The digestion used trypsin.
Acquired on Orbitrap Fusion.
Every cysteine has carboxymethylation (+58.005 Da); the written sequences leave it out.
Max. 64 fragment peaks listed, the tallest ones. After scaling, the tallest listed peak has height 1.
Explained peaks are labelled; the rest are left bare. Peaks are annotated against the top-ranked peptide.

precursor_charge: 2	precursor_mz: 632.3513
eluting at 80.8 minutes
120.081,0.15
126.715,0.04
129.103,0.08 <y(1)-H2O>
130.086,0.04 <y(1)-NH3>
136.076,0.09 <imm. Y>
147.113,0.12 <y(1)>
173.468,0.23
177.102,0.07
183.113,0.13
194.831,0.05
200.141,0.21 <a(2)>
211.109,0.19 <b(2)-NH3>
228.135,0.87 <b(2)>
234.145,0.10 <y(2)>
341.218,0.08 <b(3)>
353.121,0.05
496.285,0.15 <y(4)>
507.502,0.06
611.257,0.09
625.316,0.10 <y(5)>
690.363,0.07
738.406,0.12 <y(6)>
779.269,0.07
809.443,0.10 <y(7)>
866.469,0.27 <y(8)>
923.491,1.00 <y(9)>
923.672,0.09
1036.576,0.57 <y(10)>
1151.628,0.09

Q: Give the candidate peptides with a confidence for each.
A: INIGGALEYVSK
Confidence in the match: secure

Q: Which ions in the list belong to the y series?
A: y1, y2, y4, y5, y6, y7, y8, y9 and y10.

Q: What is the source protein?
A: Collagen alpha-3(VI) chain (COL6A3, A0A8D0XST9), residues 1309 to 1320 (other genes whose proteins hold it: 97).